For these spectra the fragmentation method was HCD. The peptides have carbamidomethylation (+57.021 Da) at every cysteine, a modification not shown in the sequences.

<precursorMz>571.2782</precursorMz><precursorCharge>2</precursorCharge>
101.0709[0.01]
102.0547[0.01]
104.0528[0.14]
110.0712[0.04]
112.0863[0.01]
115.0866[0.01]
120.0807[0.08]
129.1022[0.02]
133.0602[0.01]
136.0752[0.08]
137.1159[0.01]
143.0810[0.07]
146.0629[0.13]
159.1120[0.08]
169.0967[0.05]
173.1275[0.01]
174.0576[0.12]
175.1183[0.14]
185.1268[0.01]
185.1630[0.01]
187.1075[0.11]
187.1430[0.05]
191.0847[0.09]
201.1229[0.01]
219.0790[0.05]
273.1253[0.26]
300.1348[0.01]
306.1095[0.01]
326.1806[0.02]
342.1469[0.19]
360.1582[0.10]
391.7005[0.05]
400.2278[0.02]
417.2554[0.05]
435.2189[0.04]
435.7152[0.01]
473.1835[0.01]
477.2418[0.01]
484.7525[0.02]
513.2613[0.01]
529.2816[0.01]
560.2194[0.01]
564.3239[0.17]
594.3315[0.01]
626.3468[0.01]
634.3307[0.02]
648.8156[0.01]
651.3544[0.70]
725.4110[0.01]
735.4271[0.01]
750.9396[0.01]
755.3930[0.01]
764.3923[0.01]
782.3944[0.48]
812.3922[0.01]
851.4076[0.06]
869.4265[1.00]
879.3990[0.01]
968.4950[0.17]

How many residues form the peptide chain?
Length: 9 residues.

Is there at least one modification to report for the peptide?
Yes, the peptide has acetylation on the N-terminus.

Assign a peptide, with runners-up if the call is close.
1. [Acetyl]-MVSMSFKRN (confidence 99%)

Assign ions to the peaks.
y1 +N (133.0602), y3 +KR (417.2554), y4 +F (564.3239), y5 +S (651.3544), y5++ (326.1806), y6 +M (782.3944), y6++ (391.7005), y7 +S (869.4265), y7++ (435.2189), y8 +V (968.4950), y8++ (484.7525), b1 +[Acetyl]-M (174.0576), b2 +V (273.1253), b3 +S (360.1582), y3-NH3 (400.2278), y5-NH3 (634.3307), y7-H2O (851.4076), b3-H2O (342.1469), b4-H2O (473.1835), b5-H2O (560.2194), a1 (146.0629), int VS-CO (159.1120), int VS-H2O (169.0967), int VS (187.1075), int SM-CO (191.0847), int SM (219.0790), int SMS (306.1095), immonium M (104.0528), immonium R-NH3 (112.0863), immonium F (120.0807)

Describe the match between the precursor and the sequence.
From the calculated m/z, 571.2783, an error of -0.1 ppm follows.

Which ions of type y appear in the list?
y1, y3, y4, y5, y6, y7 and y8.